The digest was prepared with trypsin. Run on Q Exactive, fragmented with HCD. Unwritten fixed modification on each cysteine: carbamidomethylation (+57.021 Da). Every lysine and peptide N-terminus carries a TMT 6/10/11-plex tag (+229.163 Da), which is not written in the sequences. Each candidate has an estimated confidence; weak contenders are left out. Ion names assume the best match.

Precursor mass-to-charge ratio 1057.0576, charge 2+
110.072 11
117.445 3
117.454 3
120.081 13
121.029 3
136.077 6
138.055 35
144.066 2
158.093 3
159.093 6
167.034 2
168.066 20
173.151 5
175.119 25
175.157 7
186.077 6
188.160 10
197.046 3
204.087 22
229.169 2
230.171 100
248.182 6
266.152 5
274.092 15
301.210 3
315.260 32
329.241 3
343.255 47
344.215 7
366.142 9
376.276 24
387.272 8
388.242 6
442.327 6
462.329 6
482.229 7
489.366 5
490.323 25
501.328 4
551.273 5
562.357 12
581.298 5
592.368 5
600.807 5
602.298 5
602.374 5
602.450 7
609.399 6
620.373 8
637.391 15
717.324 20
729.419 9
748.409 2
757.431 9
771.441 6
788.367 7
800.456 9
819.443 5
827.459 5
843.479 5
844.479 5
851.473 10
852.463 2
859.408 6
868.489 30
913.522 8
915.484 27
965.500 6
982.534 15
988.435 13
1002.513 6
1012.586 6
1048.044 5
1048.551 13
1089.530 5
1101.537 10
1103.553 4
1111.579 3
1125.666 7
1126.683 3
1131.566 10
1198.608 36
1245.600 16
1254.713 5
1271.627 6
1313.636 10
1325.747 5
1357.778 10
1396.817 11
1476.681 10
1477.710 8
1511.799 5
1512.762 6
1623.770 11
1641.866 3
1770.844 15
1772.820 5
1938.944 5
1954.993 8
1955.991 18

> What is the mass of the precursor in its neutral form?
A neutral mass of 2112.101 Da follows from (m/z − 1.00728) × 2.

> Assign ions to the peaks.
158.093 is y1-NH3, 175.119 is y1, 230.171 is intact tag, 344.215 is b1, 602.298 is b3, 717.324 is b4, 788.367 is b5, 859.408 is b6, 913.522 is y9, 988.435 is b7, 1012.586 is y10, 1048.044 is precursor-H2O^2+, 1048.551 is precursor-NH3^2+, 1101.537 is b8, 1125.666 is y11, 1254.713 is y12, 1271.627 is b10, 1325.747 is y13, 1396.817 is y14, 1511.799 is y15

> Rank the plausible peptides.
1. NEEDAAELVALAQAVNAR, 0.99

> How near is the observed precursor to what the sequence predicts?
The calculated m/z comes out at 1057.0580, for an error of -0.4 ppm.

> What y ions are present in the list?
y1, y9, y10, y11, y12, y13, y14 and y15.

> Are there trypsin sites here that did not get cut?
No site was missed.